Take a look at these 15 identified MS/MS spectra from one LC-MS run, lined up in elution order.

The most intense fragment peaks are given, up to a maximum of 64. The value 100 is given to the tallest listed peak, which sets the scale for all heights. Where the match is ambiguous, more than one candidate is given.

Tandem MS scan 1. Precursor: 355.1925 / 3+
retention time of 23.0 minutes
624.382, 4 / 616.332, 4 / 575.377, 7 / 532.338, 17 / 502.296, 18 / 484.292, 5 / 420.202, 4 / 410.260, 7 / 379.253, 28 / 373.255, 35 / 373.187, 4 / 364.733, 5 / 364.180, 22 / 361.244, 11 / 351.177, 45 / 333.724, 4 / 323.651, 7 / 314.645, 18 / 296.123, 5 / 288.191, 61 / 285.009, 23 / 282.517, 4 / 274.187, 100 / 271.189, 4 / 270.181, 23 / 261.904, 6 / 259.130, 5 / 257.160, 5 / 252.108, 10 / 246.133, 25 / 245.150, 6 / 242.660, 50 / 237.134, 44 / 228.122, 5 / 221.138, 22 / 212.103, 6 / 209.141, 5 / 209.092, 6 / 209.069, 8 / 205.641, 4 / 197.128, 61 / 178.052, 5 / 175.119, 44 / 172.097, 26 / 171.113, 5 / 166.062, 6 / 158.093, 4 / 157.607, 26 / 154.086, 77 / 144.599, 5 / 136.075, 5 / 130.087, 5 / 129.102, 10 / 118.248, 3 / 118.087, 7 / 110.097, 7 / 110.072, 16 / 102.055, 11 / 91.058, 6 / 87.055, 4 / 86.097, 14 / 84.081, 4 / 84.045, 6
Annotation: 175.119: y1 +R, 274.187: y2 +V, 373.255: y3 +V, 502.296: y4 +E, 237.134: b2 +VH, 351.177: b3 +N, 158.093: y1-NH3, 257.160: y2-NH3, 209.141: a2, 84.045: E-H2O immonium, 87.055: N immonium, 102.055: E immonium, 110.072: H immonium
Candidate: VHNPNEVVR
Confidence: almost certain, 99%
Formula: C45H74N16O14; Matched intensity: 33%; Bonds covered: 6 of 8; Taxon: Amycolatopsis mediterranei; Stretches of unproven order: V1-H2, P4-N5

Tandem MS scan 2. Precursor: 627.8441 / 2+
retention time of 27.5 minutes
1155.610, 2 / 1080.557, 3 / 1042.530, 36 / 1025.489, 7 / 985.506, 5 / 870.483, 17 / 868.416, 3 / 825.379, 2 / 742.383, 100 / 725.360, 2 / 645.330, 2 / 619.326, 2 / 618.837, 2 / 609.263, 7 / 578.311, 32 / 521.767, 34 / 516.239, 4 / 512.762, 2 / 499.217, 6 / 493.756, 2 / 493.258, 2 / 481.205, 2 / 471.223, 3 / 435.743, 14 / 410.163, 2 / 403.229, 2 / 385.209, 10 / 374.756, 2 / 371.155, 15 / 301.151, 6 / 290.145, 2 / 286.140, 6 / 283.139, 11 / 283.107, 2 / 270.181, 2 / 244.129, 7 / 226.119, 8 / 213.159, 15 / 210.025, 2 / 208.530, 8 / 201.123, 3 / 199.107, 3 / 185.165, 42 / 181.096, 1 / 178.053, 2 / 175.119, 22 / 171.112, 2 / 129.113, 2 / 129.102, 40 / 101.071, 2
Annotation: 175.119: y1 +R, 290.145: y2 +D, 403.229: y3 +L, 645.330: y5 +NQ, 742.383: y6 +P, 870.483: y7 +K, 435.743: y7(2+), 985.506: y8 +D, 493.258: y8(2+), 1042.530: y9 +G, 521.767: y9(2+), 1155.610: y10 +L, 578.311: y10(2+), 213.159: b2 +VL, 270.181: b3 +G, 385.209: b4 +D, 1080.557: b10, 725.360: y6-NH3, 512.762: y9-H2O(2+), 185.165: a2, 618.837: precursor-H2O(2+), 619.326: precursor-NH3(2+), 171.112: LG internal, 244.129: DK internal, 286.140: LGD internal, 301.151: GDK internal, 471.223: NQLD internal, 101.071: Q immonium, 129.113: R immonium, 493.756: y8(2+) M+1
Candidate: VLGDKPNQLDR
Confidence: almost certain, 99%
Formula: C53H91N17O18; Matched intensity: 74%; Bonds covered: 9 of 10; Taxon: Amycolatopsis mediterranei; Stretches of unproven order: N7-Q8

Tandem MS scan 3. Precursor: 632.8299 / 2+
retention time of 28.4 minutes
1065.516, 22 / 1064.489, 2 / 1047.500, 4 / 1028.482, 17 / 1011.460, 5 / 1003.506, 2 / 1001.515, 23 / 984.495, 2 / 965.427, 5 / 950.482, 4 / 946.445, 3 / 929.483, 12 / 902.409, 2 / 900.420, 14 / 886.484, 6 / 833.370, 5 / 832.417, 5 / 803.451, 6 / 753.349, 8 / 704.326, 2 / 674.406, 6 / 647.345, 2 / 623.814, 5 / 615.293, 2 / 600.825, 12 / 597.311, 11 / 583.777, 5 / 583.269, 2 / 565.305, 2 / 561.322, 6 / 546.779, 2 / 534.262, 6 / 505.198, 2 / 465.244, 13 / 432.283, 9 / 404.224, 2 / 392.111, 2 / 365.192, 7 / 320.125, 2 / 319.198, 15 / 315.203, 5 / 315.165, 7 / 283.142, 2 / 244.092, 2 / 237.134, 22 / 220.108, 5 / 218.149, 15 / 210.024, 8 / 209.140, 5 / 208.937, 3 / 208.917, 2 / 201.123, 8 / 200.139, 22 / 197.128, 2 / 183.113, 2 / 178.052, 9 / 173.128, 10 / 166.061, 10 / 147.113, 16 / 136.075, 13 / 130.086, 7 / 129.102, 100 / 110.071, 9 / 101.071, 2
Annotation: 147.113: y1 +K, 218.149: y2 +A, 319.198: y3 +T, 432.283: y4 +L, 561.322: y5 +E, 674.406: y6 +L, 803.451: y7 +E, 950.482: y8 +M[Oxidation], 1065.516: y9 +D, 597.311: y10(2+) +K, 200.139: b2 +AK, 315.165: b3 +D, 704.326: b6 +M[Oxidation]EL, 833.370: b7 +E, 946.445: b8 +L, 1047.500: b9 +T, 129.102: y1-H2O, 130.086: y1-NH3, 201.123: y2-NH3, 886.484: y8-CH4SO, 1001.515: y9-CH4SO, 565.305: y10-CH4SO(2+), 183.113: b2-NH3, 600.825: precursor-CH4SO(2+), 623.814: precursor-H2O(2+), 392.111: DM[Oxidation]E internal, 505.198: DM[Oxidation]EL internal
Candidate: AKDM[Oxidation]ELELTAK
Confidence: almost certain, 99%
Formula: C53H93N13O20S; Matched intensity: 59%; Bonds covered: 10 of 10; Taxon: Amycolatopsis mediterranei; Stretches of unproven order: none

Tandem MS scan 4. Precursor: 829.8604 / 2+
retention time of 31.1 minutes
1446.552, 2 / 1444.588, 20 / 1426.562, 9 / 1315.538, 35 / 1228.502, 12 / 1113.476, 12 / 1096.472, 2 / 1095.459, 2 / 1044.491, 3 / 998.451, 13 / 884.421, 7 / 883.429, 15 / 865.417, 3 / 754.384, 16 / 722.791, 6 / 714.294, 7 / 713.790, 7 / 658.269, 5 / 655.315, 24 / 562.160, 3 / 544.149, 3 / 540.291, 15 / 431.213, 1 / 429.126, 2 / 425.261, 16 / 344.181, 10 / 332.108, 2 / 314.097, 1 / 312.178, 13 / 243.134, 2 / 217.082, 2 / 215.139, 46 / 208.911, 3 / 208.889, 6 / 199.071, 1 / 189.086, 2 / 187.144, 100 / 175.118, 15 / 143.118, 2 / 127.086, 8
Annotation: 175.118: y1 +R, 312.178: y2 +H, 425.261: y3 +I, 540.291: y4 +D, 655.315: y5 +D, 754.384: y6 +V, 883.429: y7 +E, 998.451: y8 +D, 1113.476: y9 +D, 1228.502: y10 +D, 1315.538: y11 +S, 658.269: y11(2+), 1444.588: y12 +E, 722.791: y12(2+), 215.139: b2 +TL, 344.181: b3 +E, 431.213: b4 +S, 865.417: y7-H2O, 1095.459: y9-H2O, 1426.562: y12-H2O, 713.790: y12-H2O(2+), 187.144: a2, 189.086: ES-CO internal, 199.071: ES-H2O internal, 217.082: ES internal, 243.134: LE internal, 314.097: ESD-H2O internal, 332.108: ESD internal, 714.294: y12-H2O(2+) M+1, 1096.472: y9-H2O M+1
Candidate: TLESDDDEVDDIHR
Confidence: almost certain, 99%
Formula: C66H103N19O31; Matched intensity: 92%; Bonds covered: 12 of 13; Taxon: Amycolatopsis mediterranei; Stretches of unproven order: T1-L2

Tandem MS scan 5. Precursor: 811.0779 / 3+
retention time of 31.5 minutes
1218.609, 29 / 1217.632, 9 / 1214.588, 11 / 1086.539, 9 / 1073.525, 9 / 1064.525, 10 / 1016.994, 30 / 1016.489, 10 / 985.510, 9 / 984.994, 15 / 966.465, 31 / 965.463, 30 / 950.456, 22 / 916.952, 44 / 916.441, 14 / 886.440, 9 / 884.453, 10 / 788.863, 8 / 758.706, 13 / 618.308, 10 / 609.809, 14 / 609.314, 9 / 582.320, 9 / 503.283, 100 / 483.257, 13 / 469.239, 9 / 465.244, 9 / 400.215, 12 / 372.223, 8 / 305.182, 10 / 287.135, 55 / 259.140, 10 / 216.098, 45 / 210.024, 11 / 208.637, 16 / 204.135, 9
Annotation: 204.135: y2 +GK, 305.182: y3 +T, 503.283: y5 +PT, 618.308: y6 +D, 950.456: y9 +GM[Oxidation]K, 1217.632: y12 +PGL, 609.314: y12(2+), 916.441: y18(2+), 1016.489: y20(2+) +TV, 216.098: b3 +SAG, 287.135: b4 +A, 400.215: b5 +L, 1086.539: b12, 1214.588: b13 +Q, 1064.525: y21-NH3(2+), 483.257: b6-H2O, 582.320: b7-H2O, 259.140: a4, 372.223: a5
Candidate: SAGALTVGAKDDQPGLGM[Oxidation]KDPTTGK
Confidence: highly likely, 90%
Formula: C101H171N29O38S; Matched intensity: 56%; Bonds covered: 11 of 24; Taxon: Amycolatopsis mediterranei; Stretches of unproven order: S1-G3, T6-V7, G8-D12, P14-L16, G17-K19, P21-T22, G24-K25

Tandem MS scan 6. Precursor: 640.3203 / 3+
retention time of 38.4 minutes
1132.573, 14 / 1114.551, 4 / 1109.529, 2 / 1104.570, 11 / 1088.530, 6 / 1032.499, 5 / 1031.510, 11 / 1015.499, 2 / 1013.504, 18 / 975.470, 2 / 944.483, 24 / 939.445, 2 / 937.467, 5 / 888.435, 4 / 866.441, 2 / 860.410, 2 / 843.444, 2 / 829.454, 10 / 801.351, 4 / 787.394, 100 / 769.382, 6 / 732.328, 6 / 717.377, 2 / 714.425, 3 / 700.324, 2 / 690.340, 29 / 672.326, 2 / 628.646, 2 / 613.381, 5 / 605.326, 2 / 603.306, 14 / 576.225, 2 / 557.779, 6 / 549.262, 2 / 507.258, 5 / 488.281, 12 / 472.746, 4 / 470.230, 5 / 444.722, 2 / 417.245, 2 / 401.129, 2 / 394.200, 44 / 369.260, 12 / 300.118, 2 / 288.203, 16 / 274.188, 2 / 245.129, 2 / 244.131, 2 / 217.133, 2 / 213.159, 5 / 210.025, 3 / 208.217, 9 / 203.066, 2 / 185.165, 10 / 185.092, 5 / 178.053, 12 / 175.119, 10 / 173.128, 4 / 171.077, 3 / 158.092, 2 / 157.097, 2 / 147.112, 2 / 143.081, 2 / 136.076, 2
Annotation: 175.119: y1 +R, 288.203: y2 +L, 417.245: y3 +E, 488.281: y4 +A, 603.306: y5 +D, 690.340: y6 +S, 787.394: y7 +P, 394.200: y7(2+), 888.435: y8 +T, 444.722: y8(2+), 975.470: y9 +S, 213.159: b2 +LV, 369.260: b3 +R, 613.381: b5 +PF, 714.425: b6 +T, 829.454: b7 +D, 944.483: b8 +D, 472.746: b8(2+), 1031.510: b9 +S, 158.092: y1-NH3, 672.326: y6-H2O, 769.382: y7-H2O, 1013.504: b9-H2O, 507.258: b9-H2O(2+), 1114.551: b10-H2O, 557.779: b10-H2O(2+), 185.165: a2, 157.097: PS-CO internal, 185.092: PS internal, 203.066: DS internal, 217.133: PF-CO internal, 245.129: PF internal, 300.118: PSD internal, 576.225: PFTDD internal
Candidate: LVRPFTDDSTPSDAELR
Confidence: almost certain, 99%
Formula: C82H131N23O30; Matched intensity: 76%; Bonds covered: 14 of 16; Taxon: Amycolatopsis mediterranei; Stretches of unproven order: L1-V2, P4-F5

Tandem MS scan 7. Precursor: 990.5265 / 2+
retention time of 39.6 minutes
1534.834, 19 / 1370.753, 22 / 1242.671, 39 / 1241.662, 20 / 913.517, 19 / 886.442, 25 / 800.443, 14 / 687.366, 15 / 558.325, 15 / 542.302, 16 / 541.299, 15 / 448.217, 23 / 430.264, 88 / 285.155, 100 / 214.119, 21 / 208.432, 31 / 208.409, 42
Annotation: 430.264: y4, 558.325: y5 +Q, 687.366: y6 +E, 800.443: y7 +L, 1241.662: y11, 214.119: b2 +VN, 285.155: b3 +A, 448.217: b4 +Y, 541.299: y5-NH3
Candidate: VNAYYKDNVLLEQPSVK
Confidence: almost certain, 99%
Formula: C90H142N22O28; Matched intensity: 59%; Bonds covered: 8 of 16; Taxon: Amycolatopsis mediterranei; Stretches of unproven order: V1-N2, Y5-K6, D7-L10, P14-K17

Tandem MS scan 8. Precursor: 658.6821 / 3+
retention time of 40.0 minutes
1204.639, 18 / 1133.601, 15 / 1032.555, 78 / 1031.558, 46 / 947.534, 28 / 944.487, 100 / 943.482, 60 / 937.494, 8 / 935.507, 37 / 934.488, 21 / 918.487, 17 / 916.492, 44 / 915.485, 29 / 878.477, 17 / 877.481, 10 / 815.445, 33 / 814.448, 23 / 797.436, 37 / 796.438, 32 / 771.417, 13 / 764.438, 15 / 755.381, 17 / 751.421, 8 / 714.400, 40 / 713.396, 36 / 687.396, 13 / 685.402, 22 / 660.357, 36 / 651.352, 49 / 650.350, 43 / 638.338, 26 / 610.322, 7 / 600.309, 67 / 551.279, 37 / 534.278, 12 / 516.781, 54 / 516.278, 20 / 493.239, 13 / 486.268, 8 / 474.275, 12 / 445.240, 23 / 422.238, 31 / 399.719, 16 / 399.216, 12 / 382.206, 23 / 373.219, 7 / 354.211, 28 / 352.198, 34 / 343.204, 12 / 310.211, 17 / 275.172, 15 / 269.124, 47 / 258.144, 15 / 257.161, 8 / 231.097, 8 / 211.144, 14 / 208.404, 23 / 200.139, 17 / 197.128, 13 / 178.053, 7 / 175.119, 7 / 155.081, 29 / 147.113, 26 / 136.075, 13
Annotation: 147.113: y1 +K, 275.172: y2 +Q, 422.238: y3 +F, 551.279: y4 +E, 650.350: y5 +V, 877.481: y7 +NI, 934.488: y8 +G, 1031.558: y9 +P, 516.278: y9(2+), 486.268: b4, 600.309: b5 +N, 713.396: b6 +L, 814.448: b7 +T, 943.482: b8 +E, 257.161: y2-H2O, 258.144: y2-NH3, 373.219: y6-H2O(2+), 916.492: y8-H2O, 796.438: b7-H2O, 399.216: b7-NH3(2+), 685.402: a6, 915.485: a8, 269.124: PGN internal, 382.206: PGNI internal, 610.322: PGNIVE internal
Candidate: IRSENLTEPGNIVEFQK
Confidence: almost certain, 99%
Formula: C86H140N24O29; Matched intensity: 42%; Bonds covered: 12 of 16; Taxon: Amycolatopsis mediterranei; Stretches of unproven order: I1-E4, N11-I12

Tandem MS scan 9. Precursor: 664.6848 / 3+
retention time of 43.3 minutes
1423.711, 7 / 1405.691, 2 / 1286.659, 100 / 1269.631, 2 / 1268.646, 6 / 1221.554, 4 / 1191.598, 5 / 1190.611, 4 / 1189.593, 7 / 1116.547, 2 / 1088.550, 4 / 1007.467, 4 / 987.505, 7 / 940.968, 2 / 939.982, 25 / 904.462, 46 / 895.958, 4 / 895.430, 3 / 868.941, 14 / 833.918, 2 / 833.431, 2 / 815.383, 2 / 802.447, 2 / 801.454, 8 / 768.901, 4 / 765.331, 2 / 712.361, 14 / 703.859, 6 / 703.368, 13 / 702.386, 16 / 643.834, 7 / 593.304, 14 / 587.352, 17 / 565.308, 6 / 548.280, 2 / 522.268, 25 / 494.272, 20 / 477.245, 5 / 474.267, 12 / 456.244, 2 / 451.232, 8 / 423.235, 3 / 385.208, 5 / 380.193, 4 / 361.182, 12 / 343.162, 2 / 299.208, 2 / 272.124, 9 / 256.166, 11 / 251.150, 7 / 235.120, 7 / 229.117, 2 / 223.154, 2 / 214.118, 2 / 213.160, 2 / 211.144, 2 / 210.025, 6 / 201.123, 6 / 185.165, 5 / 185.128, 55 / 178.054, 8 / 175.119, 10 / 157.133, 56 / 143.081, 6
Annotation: 175.119: y1 +R, 361.182: y3 +GE, 474.267: y4 +L, 587.352: y5 +L, 702.386: y6 +D, 801.454: y7 +V, 987.505: y9 +GE, 1088.550: y10 +T, 1189.593: y11 +T, 1286.659: y12 +P, 643.834: y12(2+), 1423.711: y13 +H, 712.361: y13(2+), 768.901: y14(2+) +L, 833.431: y15(2+) +E, 868.941: y16(2+) +A, 904.462: y17(2+) +A, 939.982: y18(2+) +A, 185.128: b2 +LA, 256.166: b3 +A, 456.244: b5 +AE, 1191.598: b12, 1405.691: b14 +VD, 1268.646: y12-H2O, 1269.631: y12-NH3, 703.859: y13-NH3(2+), 895.958: y17-NH3(2+), 494.272: b10-H2O(2+), 157.133: a2, 143.081: AA internal, 201.123: EV-CO internal, 214.118: AAA internal, 223.154: LH-CO internal, 229.117: EV internal, 235.120: HP internal, 251.150: LH internal, 272.124: AAE internal, 343.162: AAAE internal, 380.193: ELH internal, 385.208: AAEL internal, 451.232: AELH internal, 477.245: ELHP internal
Candidate: LAAAELHPTTGEVDLLGER
Confidence: almost certain, 99%
Formula: C86H142N24O30; Matched intensity: 83%; Bonds covered: 16 of 18; Taxon: Amycolatopsis mediterranei; Stretches of unproven order: G11-E12, G17-E18

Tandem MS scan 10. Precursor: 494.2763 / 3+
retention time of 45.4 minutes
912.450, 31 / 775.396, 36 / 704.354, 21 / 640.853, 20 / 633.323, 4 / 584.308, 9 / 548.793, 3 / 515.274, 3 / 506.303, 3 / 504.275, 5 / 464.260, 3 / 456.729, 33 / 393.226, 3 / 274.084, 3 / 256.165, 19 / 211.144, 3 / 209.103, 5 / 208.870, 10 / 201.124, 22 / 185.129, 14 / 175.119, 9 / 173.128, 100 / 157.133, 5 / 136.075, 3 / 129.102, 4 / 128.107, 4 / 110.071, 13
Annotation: 175.119: y1 +R, 504.275: y4 +SLE, 633.323: y5 +E, 704.354: y6 +A, 775.396: y7 +A, 912.450: y8 +H, 456.729: y8(2+), 548.793: y10(2+) +AI, 584.308: y11(2+) +A, 640.853: y12(2+) +L, 201.124: b2 +TV, 173.128: a2, 157.133: LA-CO internal, 185.129: LA internal, 209.103: HA internal, 256.165: LAA internal, 393.226: AAIH internal, 110.071: H immonium
Candidate: TVLAAIHAAESLER
Confidence: almost certain, 99%
Formula: C64H109N19O21; Matched intensity: 91%; Bonds covered: 9 of 13; Taxon: Amycolatopsis mediterranei; Stretches of unproven order: T1-V2, A5-I6, S11-E13

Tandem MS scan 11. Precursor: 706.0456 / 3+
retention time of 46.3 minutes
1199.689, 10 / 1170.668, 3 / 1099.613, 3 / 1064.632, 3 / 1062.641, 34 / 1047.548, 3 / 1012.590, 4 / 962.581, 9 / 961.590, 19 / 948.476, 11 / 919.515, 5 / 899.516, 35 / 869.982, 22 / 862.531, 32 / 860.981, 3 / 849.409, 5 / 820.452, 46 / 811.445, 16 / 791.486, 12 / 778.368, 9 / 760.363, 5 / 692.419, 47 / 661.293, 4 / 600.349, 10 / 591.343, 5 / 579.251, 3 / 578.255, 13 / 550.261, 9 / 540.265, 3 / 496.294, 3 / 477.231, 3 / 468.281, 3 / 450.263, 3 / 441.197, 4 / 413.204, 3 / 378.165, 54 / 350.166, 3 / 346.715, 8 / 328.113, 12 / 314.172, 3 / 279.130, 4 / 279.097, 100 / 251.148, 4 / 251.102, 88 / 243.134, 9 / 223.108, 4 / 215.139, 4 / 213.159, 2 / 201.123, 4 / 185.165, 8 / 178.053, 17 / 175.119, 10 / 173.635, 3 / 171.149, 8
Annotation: 175.119: y1 +R, 496.294: y4 +LAH, 692.419: y6 +PV, 346.715: y6(2+), 791.486: y7 +V, 862.531: y8 +A, 961.590: y9 +V, 1062.641: y10 +T, 1199.689: y11 +H, 600.349: y11(2+), 820.452: y15(2+), 869.982: y16(2+) +V, 919.515: y17(2+) +V, 279.097: b2 +DY, 378.165: b3 +V, 477.231: b4 +V, 591.343: y11-H2O(2+), 811.445: y15-H2O(2+), 860.981: y16-H2O(2+), 251.102: a2, 350.166: a3, 185.165: VL-CO internal, 201.123: TV internal, 213.159: VL internal, 251.148: LH internal, 328.113: PDD internal, 441.197: PDDL internal, 578.255: PDDLH internal
Candidate: DYVVPDDLHTVAVPVLAHR
Confidence: almost certain, 99%
Formula: C96H150N26O28; Matched intensity: 77%; Bonds covered: 11 of 18; Taxon: Amycolatopsis mediterranei; Stretches of unproven order: D1-Y2, P5-L8, P14-V15, L16-H18

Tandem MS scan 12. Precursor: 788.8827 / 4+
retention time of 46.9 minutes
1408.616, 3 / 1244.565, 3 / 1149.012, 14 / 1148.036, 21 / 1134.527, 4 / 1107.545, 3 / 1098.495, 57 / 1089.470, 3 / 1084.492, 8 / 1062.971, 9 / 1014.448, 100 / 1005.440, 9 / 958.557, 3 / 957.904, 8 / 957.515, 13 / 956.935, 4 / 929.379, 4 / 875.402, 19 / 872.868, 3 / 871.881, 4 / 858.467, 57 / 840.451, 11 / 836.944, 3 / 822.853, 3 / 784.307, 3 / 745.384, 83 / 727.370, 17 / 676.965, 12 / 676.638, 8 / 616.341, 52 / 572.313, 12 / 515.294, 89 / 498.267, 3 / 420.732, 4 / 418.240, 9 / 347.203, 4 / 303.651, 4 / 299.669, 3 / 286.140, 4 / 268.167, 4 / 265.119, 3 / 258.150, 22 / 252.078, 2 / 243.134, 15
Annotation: 347.203: y3 +ATR, 418.240: y4 +A, 515.294: y5 +P, 258.150: y5(2+), 616.341: y6 +T, 745.384: y7 +E, 858.467: y8 +L, 286.140: b3 +LGD, 875.402: b16(2+), 956.935: b17(2+) +Y, 1014.448: b18(2+) +D, 676.638: b18(3+), 1062.971: b19(2+) +P, 1098.495: b20(2+) +A, 1148.036: b21(2+) +V, 498.267: y5-NH3, 299.669: y6-H2O(2+), 727.370: y7-H2O, 840.451: y8-H2O, 420.732: y8-H2O(2+), 1005.440: b18-H2O(2+), 243.134: LE internal, 268.167: PAV internal
Candidate: LGDVDGLYHHHYGLGDYDPAVLETPAATR
Confidence: highly likely, 90%
Formula: C141H206N38O45; Matched intensity: 84%; Bonds covered: 12 of 28; Taxon: Amycolatopsis mediterranei; Stretches of unproven order: L1-D3, V4-D16, A27-R29

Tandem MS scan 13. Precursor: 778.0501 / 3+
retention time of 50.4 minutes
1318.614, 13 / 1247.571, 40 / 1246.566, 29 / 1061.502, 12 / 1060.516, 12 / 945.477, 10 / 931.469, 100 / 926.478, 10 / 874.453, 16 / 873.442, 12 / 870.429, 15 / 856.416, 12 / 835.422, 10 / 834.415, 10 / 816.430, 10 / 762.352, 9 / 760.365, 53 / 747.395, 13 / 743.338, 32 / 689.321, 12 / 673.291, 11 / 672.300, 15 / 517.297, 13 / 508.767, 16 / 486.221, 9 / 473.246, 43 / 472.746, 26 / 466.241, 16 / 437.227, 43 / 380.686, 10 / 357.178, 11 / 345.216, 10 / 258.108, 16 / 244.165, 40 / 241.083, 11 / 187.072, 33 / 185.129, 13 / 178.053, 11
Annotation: 244.165: y2 +PK, 345.216: y3 +T, 517.297: y5 +AT, 747.395: y7 +TE, 834.415: y8 +S, 931.469: y9 +P, 466.241: y9(2+), 1060.516: y10 +E, 1246.566: y12 +GE, 357.178: b3 +QDL, 689.321: b6 +FNA, 760.365: b7 +A, 873.442: b8 +L, 672.300: b6-NH3, 743.338: b7-NH3, 856.416: b8-NH3, 926.478: b9-H2O, 185.129: AL internal, 187.072: GE internal, 258.108: AGE internal, 486.221: PSTEA internal, 835.422: y8 M+1, 1247.571: y12 M+1
Candidate: QDLFNAALAAAGEEPSTEATTPK
Confidence: almost certain, 99%
Formula: C100H158N26O38; Matched intensity: 67%; Bonds covered: 12 of 22; Taxon: Amycolatopsis mediterranei; Stretches of unproven order: Q1-L3, F4-A6, G12-E13, T17-E18, A19-T20, P22-K23

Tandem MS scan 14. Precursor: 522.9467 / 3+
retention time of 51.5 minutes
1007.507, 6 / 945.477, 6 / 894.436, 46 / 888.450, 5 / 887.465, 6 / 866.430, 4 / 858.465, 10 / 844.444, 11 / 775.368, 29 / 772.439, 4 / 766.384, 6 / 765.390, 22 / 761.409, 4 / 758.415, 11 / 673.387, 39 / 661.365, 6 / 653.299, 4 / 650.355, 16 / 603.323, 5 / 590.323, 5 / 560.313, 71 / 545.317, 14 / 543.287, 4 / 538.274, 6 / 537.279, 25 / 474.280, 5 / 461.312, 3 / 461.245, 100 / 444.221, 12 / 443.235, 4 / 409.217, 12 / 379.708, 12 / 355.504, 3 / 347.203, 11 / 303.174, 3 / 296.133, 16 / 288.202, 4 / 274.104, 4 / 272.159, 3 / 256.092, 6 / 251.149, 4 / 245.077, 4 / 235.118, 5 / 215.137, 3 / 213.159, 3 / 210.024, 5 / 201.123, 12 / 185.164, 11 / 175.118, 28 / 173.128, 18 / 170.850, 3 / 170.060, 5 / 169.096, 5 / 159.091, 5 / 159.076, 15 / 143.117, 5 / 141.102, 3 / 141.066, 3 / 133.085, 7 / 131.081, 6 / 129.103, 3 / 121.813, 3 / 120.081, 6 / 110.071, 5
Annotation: 175.118: y1 +R, 347.203: y3 +TA, 461.245: y4 +N, 560.313: y5 +V, 673.387: y6 +L, 159.076: b2 +SA, 296.133: b3 +H, 409.217: b4 +L, 537.279: b5 +Q, 650.355: b6 +L, 765.390: b7 +D, 894.436: b8 +E, 1007.507: b9 +L, 443.235: y4-H2O, 444.221: y4-NH3, 543.287: y5-NH3, 141.066: b2-H2O, 131.081: a2, 866.430: a8, 185.164: LV-CO internal, 213.159: LV internal, 245.077: DE internal, 251.149: HL internal, 110.071: H immonium
Candidate: SAHLQLDELVNTAR
Confidence: almost certain, 99%
Formula: C66H111N21O23; Matched intensity: 64%; Bonds covered: 11 of 13; Taxon: Amycolatopsis mediterranei; Stretches of unproven order: S1-A2, T12-A13

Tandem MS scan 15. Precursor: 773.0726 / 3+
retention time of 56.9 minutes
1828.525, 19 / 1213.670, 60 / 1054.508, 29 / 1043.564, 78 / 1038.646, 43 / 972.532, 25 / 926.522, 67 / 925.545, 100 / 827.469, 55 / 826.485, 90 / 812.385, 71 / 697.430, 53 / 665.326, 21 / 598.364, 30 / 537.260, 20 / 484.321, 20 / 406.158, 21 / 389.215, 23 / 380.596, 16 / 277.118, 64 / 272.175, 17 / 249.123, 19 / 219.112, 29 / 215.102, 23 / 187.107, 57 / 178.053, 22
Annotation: 484.321: y4, 598.364: y5 +N, 697.430: y6 +V, 826.485: y7 +E, 925.545: y8 +V, 1038.646: y9 +L, 272.175: a2
Candidate: LWETFVSEDATLVEVNPLVR
Confidence: highly likely, 90%
Formula: C106H165N25O33; Matched intensity: 33%; Bonds covered: 6 of 19; Taxon: Amycolatopsis mediterranei; Stretches of unproven order: L1-T11, P17-R20
Apparently also in the isolation window: FAIGIANEVADALLK, 2+, precursor 772.94. Ions: 219.112: b2, 389.215: b4, 972.532: y9, 1043.564: y10, 1213.670: y12

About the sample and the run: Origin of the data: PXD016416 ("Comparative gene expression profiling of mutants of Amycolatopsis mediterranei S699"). Origin (species): Amycolatopsis mediterranei S699. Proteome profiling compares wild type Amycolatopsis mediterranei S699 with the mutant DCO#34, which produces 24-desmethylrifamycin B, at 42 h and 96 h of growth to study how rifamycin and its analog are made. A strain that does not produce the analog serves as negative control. Experimental condition: material: cells. Protein digestion was performed with trypsin. Measurements were performed with Q Exactive as the instrument.